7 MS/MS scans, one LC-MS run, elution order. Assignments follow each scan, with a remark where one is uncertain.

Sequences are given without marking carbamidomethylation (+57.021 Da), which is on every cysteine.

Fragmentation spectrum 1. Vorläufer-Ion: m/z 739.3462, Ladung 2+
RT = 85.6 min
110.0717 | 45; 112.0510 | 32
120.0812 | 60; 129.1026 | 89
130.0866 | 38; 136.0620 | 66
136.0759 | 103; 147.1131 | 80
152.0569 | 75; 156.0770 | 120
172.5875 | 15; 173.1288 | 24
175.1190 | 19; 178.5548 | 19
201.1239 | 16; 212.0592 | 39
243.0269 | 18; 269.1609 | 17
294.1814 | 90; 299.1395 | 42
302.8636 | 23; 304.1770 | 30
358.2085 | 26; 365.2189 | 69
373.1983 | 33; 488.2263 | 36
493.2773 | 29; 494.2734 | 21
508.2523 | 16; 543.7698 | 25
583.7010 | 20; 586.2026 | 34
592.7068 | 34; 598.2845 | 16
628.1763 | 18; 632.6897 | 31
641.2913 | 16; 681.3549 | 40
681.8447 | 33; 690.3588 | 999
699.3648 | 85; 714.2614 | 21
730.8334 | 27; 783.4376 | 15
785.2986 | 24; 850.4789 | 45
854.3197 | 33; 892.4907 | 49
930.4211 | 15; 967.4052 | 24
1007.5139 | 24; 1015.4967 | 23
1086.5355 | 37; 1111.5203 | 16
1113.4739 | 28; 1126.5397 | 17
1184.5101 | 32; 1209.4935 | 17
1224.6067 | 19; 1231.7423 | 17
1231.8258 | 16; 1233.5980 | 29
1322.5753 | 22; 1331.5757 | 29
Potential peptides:
1) RFS[+79.9663]DGAASIQAFK: 99%
What each peak is:
* 147.1131 = y1
* 294.1814 = y2
* 365.2189 = y3
* 493.2773 = y4
* 892.4907 = y9
* 1007.5139 = y10
* 304.1770 = b2
* 586.2026 = b4
* 714.2614 = b6
* 785.2986 = b7
* 1113.4739 = b10
* 1184.5101 = b11
* 1331.5757 = b12
* 129.1026 = y1-18
* 130.0866 = y1-17
* 373.1983 = b3-98
* 488.2263 = b4-98
* 854.3197 = b8-18
* 967.4052 = b9-18
* 1015.4967 = b10-98
* 508.2523 = b10-98(2+)
* 1086.5355 = b11-98
* 543.7698 = b11-98(2+)
* 1233.5980 = b12-98
* 690.3588 = parent-98(2+)
* 730.8334 = parent-17(2+)
* 173.1288 = int SI-28
* 201.1239 = int SI
* 120.0812 = imm F

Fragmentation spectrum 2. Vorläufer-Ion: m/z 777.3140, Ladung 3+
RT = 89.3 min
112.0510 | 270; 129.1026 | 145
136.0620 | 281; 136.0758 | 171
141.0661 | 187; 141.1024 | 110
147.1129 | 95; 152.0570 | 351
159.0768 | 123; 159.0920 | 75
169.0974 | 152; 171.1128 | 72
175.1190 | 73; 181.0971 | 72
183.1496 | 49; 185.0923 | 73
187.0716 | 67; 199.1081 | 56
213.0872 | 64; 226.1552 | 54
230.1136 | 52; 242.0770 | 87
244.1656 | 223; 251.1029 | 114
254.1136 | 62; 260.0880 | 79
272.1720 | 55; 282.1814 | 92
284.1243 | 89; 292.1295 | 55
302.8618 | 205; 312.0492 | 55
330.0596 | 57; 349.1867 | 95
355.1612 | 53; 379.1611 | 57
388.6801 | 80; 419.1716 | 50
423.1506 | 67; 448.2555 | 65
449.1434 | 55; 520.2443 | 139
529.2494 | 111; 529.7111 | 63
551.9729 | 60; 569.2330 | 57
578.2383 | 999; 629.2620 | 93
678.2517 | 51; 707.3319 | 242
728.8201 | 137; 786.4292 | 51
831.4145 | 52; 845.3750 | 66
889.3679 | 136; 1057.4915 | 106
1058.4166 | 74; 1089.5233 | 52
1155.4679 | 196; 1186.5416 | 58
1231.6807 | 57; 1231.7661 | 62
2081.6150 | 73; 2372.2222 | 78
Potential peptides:
1) GSDYSWSYQTPPSS[+79.9663]PSSSSSR: 85%
What each peak is:
* 175.1190 = y1
* 349.1867 = y3
* 707.3319 = y7
* 1058.4166 = y10
* 529.7111 = y10(2+)
* 1155.4679 = y11
* 578.2383 = y11(2+)
* 260.0880 = b3
* 423.1506 = b4
* 388.6801 = y8-98(2+)
* 1057.4915 = y11-98
* 529.2494 = y11-98(2+)
* 569.2330 = y11-18(2+)
* 242.0770 = b3-18
* 678.2517 = b6-18
* 379.1611 = int SYQ
* 449.1434 = int PPSS[+79.9663]
* 136.0758 = imm Y
* 159.0920 = imm W

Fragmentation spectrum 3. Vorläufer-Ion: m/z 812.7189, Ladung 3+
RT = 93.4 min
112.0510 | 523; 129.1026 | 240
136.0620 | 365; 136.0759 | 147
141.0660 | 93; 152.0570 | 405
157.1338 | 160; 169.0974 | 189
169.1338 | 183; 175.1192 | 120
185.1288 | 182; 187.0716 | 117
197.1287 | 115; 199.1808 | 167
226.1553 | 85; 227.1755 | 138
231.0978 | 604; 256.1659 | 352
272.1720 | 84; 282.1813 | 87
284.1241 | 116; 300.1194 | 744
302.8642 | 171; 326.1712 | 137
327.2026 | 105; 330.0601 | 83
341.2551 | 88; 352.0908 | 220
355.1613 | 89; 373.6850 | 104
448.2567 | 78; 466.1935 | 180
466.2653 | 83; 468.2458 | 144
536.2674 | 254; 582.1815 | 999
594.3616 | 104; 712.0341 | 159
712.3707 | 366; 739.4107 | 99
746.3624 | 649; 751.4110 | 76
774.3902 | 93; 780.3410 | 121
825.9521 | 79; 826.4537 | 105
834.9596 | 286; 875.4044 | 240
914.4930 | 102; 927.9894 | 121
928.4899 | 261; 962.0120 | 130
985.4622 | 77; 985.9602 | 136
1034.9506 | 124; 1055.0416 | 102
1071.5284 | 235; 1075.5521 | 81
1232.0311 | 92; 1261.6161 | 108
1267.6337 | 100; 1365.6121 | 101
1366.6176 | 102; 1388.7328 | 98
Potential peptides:
1) IAAIASMKS[+79.9663]PEADPVEPACGVSR: 60%
2) IAAIAS[+79.9663]MKSPEADPVEPACGVSR: 25%
The fragments leave the site open.
What each peak is for the first candidate:
* 175.1192 = y1
* 746.3624 = y7
* 373.6850 = y7(2+)
* 875.4044 = y8
* 1071.5284 = y10
* 536.2674 = y10(2+)
* 185.1288 = b2
* 256.1659 = b3
* 1365.6121 = b13
* 985.4622 = y19-98(2+)
* 1267.6337 = b13-98
* 157.1338 = a2
* 284.1241 = int ADP
* 326.1712 = int PVE
* 327.2026 = int AAIA
* 985.9602 = y19-98(2+)+i
* 1366.6176 = b13+i

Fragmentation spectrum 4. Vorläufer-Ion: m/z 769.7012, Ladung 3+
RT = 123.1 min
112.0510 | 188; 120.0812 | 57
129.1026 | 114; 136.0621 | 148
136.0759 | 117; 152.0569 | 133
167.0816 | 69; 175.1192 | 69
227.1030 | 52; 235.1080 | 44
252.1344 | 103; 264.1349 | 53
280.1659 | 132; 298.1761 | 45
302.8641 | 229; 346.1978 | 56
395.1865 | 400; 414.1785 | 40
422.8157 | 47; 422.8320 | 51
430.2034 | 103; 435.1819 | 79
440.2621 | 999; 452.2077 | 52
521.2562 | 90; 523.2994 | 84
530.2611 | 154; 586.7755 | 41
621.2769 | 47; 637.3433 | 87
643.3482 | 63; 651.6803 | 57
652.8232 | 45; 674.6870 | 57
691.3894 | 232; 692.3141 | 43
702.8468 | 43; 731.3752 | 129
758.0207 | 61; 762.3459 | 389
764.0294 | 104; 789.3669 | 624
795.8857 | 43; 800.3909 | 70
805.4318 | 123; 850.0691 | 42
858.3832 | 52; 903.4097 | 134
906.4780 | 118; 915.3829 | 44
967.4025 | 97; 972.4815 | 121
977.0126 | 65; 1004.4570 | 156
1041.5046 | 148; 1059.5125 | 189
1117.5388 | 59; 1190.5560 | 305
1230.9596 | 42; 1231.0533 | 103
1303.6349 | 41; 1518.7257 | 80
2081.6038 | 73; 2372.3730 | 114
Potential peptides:
1) KSDCTGLPLSMLTNPAT[+79.9663]PPAR: 99%
What each peak is:
* 175.1192 = y1
* 440.2621 = y4
* 621.2769 = y5
* 692.3141 = y6
* 789.3669 = y7
* 395.1865 = y7(2+)
* 903.4097 = y8
* 452.2077 = y8(2+)
* 1004.4570 = y9
* 1117.5388 = y10
* 762.3459 = b7
* 430.2034 = b8(2+)
* 972.4815 = b9
* 1059.5125 = b10
* 530.2611 = b10(2+)
* 1190.5560 = b11
* 1303.6349 = b12
* 702.8468 = b13(2+)
* 1518.7257 = b14
* 523.2994 = y5-98
* 691.3894 = y7-98
* 346.1978 = y7-98(2+)
* 805.4318 = y8-98
* 906.4780 = y9-98
* 1041.5046 = b10-18
* 521.2562 = b10-18(2+)
* 586.7755 = b11-18(2+)
* 764.0294 = parent-17(3+)
* 280.1659 = int PLS-18
* 298.1761 = int PLS
* 643.3482 = int PLSMLT

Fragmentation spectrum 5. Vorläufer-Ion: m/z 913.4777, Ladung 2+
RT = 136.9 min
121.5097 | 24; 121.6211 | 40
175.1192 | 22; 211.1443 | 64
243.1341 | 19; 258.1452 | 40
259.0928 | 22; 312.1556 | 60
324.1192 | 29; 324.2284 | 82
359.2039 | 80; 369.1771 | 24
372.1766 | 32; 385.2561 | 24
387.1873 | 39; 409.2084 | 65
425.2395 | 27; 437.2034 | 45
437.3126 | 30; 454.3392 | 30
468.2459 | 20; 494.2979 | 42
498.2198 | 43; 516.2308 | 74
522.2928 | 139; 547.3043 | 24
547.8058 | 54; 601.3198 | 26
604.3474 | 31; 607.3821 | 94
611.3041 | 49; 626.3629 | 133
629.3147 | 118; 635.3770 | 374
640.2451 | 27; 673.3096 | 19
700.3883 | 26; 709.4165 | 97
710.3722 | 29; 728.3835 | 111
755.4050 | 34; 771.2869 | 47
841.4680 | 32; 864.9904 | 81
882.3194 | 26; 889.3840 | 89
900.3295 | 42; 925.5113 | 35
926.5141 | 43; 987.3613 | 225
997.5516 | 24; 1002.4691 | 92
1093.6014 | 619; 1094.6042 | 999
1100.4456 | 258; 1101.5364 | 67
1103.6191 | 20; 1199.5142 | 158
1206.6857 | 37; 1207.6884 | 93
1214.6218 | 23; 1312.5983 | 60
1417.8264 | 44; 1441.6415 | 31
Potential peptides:
1) LS[+79.9663]EPLLPAGLEPGSPLR: 99%
What each peak is:
* 175.1192 = y1
* 385.2561 = y3
* 626.3629 = y6
* 755.4050 = y7
* 925.5113 = y9
* 1093.6014 = y11
* 547.3043 = y11(2+)
* 1206.6857 = y12
* 312.1556 = b3-98
* 409.2084 = b4-98
* 522.2928 = b5-98
* 635.3770 = b6-98
* 324.2284 = int PLL
* 468.2459 = int PAGLE

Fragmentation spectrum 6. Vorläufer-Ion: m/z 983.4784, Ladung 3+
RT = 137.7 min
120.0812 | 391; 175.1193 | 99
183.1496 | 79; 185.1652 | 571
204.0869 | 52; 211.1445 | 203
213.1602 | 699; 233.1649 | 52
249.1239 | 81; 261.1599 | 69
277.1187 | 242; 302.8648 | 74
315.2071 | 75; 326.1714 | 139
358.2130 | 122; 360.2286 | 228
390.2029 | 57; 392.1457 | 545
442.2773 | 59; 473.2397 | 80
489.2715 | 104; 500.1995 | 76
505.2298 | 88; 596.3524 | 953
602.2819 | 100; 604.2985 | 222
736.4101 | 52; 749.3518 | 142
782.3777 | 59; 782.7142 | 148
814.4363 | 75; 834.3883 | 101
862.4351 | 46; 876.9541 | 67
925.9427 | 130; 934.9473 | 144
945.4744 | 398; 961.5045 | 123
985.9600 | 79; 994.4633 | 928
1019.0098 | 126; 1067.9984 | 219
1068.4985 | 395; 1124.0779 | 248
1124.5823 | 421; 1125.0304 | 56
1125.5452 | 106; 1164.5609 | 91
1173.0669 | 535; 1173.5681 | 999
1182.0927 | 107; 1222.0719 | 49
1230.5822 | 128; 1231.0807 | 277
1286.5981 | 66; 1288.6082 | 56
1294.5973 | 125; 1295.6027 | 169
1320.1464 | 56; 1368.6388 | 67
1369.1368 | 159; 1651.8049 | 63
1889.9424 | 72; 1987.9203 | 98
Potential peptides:
1) VLFEDPLFPATDDSLYYKGT[+79.9663]PGPAVR: 90%
What each peak is:
* 175.1193 = y1
* 442.2773 = y4
* 596.3524 = y6
* 834.3883 = y8
* 1125.5452 = y10
* 1288.6082 = y11
* 1987.9203 = y18
* 994.4633 = y18(2+)
* 1067.9984 = y19(2+)
* 1173.0669 = y21(2+)
* 1230.5822 = y22(2+)
* 1368.6388 = y24(2+)
* 213.1602 = b2
* 360.2286 = b3
* 489.2715 = b4
* 604.2985 = b5
* 814.4363 = b7
* 961.5045 = b8
* 736.4101 = y8-98
* 1889.9424 = y18-98
* 945.4744 = y18-98(2+)
* 1019.0098 = y19-98(2+)
* 1124.0779 = y21-98(2+)
* 1164.5609 = y21-17(2+)
* 1222.0719 = y22-17(2+)
* 1286.5981 = y23-17(2+)
* 185.1652 = a2
* 183.1496 = int PL-28
* 211.1445 = int PL
* 233.1649 = int LF-28
* 249.1239 = int FE-28
* 261.1599 = int LF
* 277.1187 = int FE
* 326.1714 = int DPL
* 358.2130 = int PLF
* 390.2029 = int LFE
* 392.1457 = int FED
* 473.2397 = int DPLF
* 500.1995 = int PATDD
* 505.2298 = int LFED
* 120.0812 = imm F
* 1068.4985 = y19(2+)+i
* 1124.5823 = y21-98(2+)+i
* 1173.5681 = y21(2+)+i
* 1231.0807 = y22(2+)+i
* 1369.1368 = y24(2+)+i

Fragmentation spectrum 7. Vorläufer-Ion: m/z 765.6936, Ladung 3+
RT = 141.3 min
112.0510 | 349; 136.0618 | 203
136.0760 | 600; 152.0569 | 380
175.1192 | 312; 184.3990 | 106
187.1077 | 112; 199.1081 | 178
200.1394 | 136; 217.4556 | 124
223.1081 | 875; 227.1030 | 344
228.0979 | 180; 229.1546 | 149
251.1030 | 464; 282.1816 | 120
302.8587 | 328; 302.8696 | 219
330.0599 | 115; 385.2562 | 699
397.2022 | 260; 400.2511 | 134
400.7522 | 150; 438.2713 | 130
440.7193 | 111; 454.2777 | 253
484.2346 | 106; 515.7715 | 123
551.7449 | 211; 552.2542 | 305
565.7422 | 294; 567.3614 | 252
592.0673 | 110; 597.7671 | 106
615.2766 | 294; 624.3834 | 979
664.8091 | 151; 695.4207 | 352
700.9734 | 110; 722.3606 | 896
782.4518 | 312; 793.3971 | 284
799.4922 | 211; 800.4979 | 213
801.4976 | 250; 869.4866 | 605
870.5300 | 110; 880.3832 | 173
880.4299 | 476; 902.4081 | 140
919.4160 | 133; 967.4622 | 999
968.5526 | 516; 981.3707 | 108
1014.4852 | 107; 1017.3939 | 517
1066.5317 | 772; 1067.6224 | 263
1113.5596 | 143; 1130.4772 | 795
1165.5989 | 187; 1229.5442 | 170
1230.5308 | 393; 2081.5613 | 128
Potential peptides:
1) SYSTSS[+79.9663]PINIVVSSAGLS[+79.9663]PIR: 55%
2) SYSTS[+79.9663]SPINIVVSSAGLS[+79.9663]PIR: 20%
3) SYS[+79.9663]TSSPINIVVSSAGLS[+79.9663]PIR: 10%
4) SYST[+79.9663]SSPINIVVSSAGLS[+79.9663]PIR: 10%
The fragments leave the site open.
What each peak is for the first candidate:
* 175.1192 = y1
* 385.2562 = y3
* 552.2542 = y4
* 722.3606 = y6
* 793.3971 = y7
* 397.2022 = y7(2+)
* 880.4299 = y8
* 440.7193 = y8(2+)
* 967.4622 = y9
* 484.2346 = y9(2+)
* 1066.5317 = y10
* 1165.5989 = y11
* 251.1030 = b2
* 1017.3939 = b9
* 1130.4772 = b10
* 1229.5442 = b11
* 454.2777 = y4-98
* 567.3614 = y5-98
* 624.3834 = y6-98
* 695.4207 = y7-98
* 782.4518 = y8-98
* 869.4866 = y9-98
* 968.5526 = y10-98
* 1067.6224 = y11-98
* 1014.4852 = y19-17(2+)
* 919.4160 = b9-98
* 223.1081 = a2
* 187.1077 = int VS
* 438.2713 = int PINI
* 136.0760 = imm Y

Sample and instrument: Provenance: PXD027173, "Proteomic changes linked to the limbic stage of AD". Taxon: Homo sapiens. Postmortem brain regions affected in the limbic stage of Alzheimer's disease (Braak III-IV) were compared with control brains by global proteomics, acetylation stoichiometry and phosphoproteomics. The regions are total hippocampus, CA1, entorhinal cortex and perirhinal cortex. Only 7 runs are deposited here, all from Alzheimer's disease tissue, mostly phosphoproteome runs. Sample details: material: brain tissue, entorhinal cortex; clinical group: Alzheimer's disease (Braak stage III-IV); extract: Fe(III)-IMAC phosphopeptide enrichment. The protein sample was treated with trypsin for digestion. Precursors were fragmented using HCD; instrument: Q Exactive HF.